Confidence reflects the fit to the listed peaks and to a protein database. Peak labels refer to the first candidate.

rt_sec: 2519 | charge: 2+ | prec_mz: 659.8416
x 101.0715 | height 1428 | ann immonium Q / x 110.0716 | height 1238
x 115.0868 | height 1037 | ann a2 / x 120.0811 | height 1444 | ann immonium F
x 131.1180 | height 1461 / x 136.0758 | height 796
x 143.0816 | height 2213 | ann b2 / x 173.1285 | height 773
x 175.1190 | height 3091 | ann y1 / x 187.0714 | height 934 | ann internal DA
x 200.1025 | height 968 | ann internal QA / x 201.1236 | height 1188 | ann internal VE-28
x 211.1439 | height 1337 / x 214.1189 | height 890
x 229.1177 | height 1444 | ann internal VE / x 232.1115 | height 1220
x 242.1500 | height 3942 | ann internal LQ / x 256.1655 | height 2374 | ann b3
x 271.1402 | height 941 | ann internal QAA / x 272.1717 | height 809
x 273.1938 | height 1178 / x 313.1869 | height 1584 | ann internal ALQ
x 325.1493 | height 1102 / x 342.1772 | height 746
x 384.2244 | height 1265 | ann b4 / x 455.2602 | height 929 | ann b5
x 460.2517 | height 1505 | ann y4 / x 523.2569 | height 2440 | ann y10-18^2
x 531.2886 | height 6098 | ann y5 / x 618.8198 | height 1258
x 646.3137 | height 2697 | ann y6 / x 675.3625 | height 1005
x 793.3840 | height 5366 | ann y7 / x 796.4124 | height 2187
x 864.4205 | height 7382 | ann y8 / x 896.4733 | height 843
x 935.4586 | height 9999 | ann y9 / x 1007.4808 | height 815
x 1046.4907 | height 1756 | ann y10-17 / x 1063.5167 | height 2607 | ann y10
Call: AALQAAFDAGVER
Confidence: secure
Molecular formula: C57H91N17O19 | Mass error: +0.7 ppm | Source protein: Short chain dehydrogenase (FRAAL3551, Q0RJW6) | Location: 72-84 | Observed mass: 1317.669 Da

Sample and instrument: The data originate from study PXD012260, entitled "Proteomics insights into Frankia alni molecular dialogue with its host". Species of origin: Frankia alni ACN14a. Sample details: strain: ACN14a. Enzyme: trypsin. The mass spectrometer was Q Exactive.